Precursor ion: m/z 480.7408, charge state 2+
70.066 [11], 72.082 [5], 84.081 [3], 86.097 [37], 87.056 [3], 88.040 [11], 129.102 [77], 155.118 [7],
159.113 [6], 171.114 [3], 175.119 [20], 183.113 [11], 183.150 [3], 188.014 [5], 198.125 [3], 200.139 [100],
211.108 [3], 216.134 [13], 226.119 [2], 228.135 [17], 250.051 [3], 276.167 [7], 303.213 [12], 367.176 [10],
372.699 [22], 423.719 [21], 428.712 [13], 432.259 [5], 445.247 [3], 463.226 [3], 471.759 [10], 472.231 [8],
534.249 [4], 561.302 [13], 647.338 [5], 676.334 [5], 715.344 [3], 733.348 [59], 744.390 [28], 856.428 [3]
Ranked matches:
- NLGDEEKR, 0.99
Elemental formula: C38H65N13O16
Monoisotopic mass: 959.4672 Da
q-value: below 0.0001
Protein: Ribosome-binding ATPase YchF (ychF, Q9HVC2)
Position in protein: 184-191
Species: Pseudomonas aeruginosa
Measured neutral mass: 959.467 Da
Stretches of unproven order: none
Matched peaks:
70.066 [11] "none", 72.082 [5] "none", 84.081 [3] "immonium K-17", 86.097 [37] "immonium L/I", 87.056 [3] "a1", 88.040 [11] "immonium D", 129.102 [77] "none", 155.118 [7] "none",
159.113 [6] "none", 171.114 [3] "int(LG)", 175.119 [20] "y1", 183.113 [11] "none", 183.150 [3] "none", 188.014 [5] "none", 198.125 [3] "none", 200.139 [100] "a2",
211.108 [3] "b2-17", 216.134 [13] "none", 226.119 [2] "none", 228.135 [17] "b2", 250.051 [3] "none", 276.167 [7] "none", 303.213 [12] "y2", 367.176 [10] "y6(2+)",
372.699 [22] "none", 423.719 [21] "y7(2+)", 428.712 [13] "none", 432.259 [5] "y3", 445.247 [3] "none", 463.226 [3] "none", 471.759 [10] "none", 472.231 [8] "precursor-17(2+)",
534.249 [4] "none", 561.302 [13] "y4", 647.338 [5] "none", 676.334 [5] "y5", 715.344 [3] "y6-18", 733.348 [59] "y6", 744.390 [28] "none", 856.428 [3] "none"

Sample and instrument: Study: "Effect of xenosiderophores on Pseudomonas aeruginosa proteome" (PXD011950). The sample material stems from Pseudomonas aeruginosa PAO1. Experimental condition: strain: PAO1; material: cell lysate; medium: iron-starvation medium. Digestion enzyme: trypsin. The mass spectrometer used for acquisition was Q Exactive.